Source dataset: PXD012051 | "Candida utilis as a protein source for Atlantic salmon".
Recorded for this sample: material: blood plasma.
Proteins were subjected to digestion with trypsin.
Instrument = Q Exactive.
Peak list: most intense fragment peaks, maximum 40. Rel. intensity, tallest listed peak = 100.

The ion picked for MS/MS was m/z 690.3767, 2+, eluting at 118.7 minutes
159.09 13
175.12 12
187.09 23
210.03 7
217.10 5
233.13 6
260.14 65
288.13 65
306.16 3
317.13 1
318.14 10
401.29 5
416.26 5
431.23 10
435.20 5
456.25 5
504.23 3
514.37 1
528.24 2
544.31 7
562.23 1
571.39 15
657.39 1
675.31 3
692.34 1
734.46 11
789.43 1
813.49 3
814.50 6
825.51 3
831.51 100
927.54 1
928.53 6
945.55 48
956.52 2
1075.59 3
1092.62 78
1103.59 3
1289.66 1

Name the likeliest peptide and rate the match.
1) TWFNPYGLIIR [confident]

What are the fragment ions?
159.09 -> immonium W | 175.12 -> y1 | 260.14 -> a2 | 288.13 -> b2 | 318.14 -> internal PYG | 401.29 -> y3 | 416.26 -> y7^2 | 431.23 -> internal PYGL | 435.20 -> b3 | 514.37 -> y4 | 544.31 -> internal PYGLI | 571.39 -> y5 | 657.39 -> internal PYGLII | 734.46 -> y6 | 831.51 -> y7 | 928.53 -> y8-17 | 945.55 -> y8 | 1075.59 -> y9-17 | 1092.62 -> y9

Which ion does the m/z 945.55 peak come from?
The peak at m/z 945.55 is assigned to y8, which represents the last 8 residues (NPYGLIIR), charge 1+.